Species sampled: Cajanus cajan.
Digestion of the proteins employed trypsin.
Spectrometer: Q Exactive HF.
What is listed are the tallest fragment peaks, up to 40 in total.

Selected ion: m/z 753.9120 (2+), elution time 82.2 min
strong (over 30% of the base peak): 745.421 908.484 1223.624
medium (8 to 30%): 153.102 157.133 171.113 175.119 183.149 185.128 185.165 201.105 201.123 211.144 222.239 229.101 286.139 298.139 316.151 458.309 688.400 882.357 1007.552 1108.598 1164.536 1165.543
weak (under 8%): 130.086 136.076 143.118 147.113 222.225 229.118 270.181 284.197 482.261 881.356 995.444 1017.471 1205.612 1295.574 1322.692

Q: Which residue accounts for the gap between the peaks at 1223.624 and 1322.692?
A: For a gap of 99.068, the match is valine (V), with residue mass 99.068.

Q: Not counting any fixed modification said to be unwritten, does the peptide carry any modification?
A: No, nothing to report.

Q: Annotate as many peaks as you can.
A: 175.119 = y1; 458.309 = y4; 688.400 = y6; 745.421 = y7; 908.484 = y8; 1007.552 = y9; 1108.598 = y10; 1223.624 = y11; 1322.692 = y12; 185.128 = b2; 284.197 = b3; 1205.612 = y11-18; 482.261 = b5-18; 157.133 = a2; 143.118 = internal LG-28; 171.113 = internal LG; 201.123 = internal TV; 298.139 = internal VDT-18; 316.151 = internal VDT; 136.076 = immonium Y

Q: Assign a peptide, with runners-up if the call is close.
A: ALVDTVYGTELGIR
Conf.: 99%
Alternative assignments: none

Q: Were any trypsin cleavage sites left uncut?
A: No.

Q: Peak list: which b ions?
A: b2 and b3.